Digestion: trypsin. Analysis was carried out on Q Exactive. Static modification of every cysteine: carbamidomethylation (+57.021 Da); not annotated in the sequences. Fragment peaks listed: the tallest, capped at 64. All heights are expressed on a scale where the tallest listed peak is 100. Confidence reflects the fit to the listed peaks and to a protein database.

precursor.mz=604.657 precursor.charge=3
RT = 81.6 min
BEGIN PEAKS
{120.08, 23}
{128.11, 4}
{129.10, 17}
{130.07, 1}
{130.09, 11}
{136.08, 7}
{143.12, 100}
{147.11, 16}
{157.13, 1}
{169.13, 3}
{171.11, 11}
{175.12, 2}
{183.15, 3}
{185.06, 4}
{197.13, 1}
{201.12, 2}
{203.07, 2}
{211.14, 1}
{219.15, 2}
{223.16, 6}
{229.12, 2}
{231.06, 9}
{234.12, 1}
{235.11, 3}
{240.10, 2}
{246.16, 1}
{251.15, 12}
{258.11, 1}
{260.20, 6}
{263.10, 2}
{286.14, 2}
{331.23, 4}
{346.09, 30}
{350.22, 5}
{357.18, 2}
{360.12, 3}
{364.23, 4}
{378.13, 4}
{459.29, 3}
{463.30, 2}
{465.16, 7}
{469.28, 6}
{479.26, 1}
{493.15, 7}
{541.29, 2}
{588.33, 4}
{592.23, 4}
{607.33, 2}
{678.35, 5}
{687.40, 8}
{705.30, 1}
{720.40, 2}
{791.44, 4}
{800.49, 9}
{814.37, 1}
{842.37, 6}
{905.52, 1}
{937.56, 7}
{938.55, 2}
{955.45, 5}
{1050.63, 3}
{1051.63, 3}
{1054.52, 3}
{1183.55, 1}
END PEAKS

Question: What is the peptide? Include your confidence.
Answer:
1. GIDDDFVLHIVEQALK, probability 99%

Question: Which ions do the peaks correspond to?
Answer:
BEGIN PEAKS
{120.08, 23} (imm F)
{128.11, 4} (n/a)
{129.10, 17} (y1-18)
{130.07, 1} (n/a)
{130.09, 11} (y1-17)
{136.08, 7} (n/a)
{143.12, 100} (a2)
{147.11, 16} (y1)
{157.13, 1} (n/a)
{169.13, 3} (n/a)
{171.11, 11} (b2)
{175.12, 2} (n/a)
{183.15, 3} (n/a)
{185.06, 4} (n/a)
{197.13, 1} (n/a)
{201.12, 2} (int ID-28)
{203.07, 2} (int DD-28)
{211.14, 1} (n/a)
{219.15, 2} (n/a)
{223.16, 6} (int LH-28)
{229.12, 2} (int ID)
{231.06, 9} (int DD)
{234.12, 1} (n/a)
{235.11, 3} (int DF-28)
{240.10, 2} (int EQ-18)
{246.16, 1} (n/a)
{251.15, 12} (int LH)
{258.11, 1} (int EQ)
{260.20, 6} (y2)
{263.10, 2} (int DF)
{286.14, 2} (b3)
{331.23, 4} (y3)
{346.09, 30} (int DDD)
{350.22, 5} (int VLH)
{357.18, 2} (int VEQ)
{360.12, 3} (n/a)
{364.23, 4} (int LHI)
{378.13, 4} (int DDF)
{459.29, 3} (y4)
{463.30, 2} (int VLHI)
{465.16, 7} (n/a)
{469.28, 6} (y8^2)
{479.26, 1} (int HIVE)
{493.15, 7} (int DDDF)
{541.29, 2} (n/a)
{588.33, 4} (y5)
{592.23, 4} (n/a)
{607.33, 2} (n/a)
{678.35, 5} (n/a)
{687.40, 8} (y6)
{705.30, 1} (n/a)
{720.40, 2} (n/a)
{791.44, 4} (n/a)
{800.49, 9} (y7)
{814.37, 1} (n/a)
{842.37, 6} (n/a)
{905.52, 1} (n/a)
{937.56, 7} (n/a)
{938.55, 2} (n/a)
{955.45, 5} (n/a)
{1050.63, 3} (y9)
{1051.63, 3} (y9 M+1)
{1054.52, 3} (n/a)
{1183.55, 1} (n/a)
END PEAKS

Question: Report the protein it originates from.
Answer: Transcription termination/antitermination protein NusA (nusA, Q73NP5), residues 17 to 32.

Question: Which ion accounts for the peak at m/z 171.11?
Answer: The m/z 171.11 peak is b2, meaning the first 2 residues (GI), charge 1+.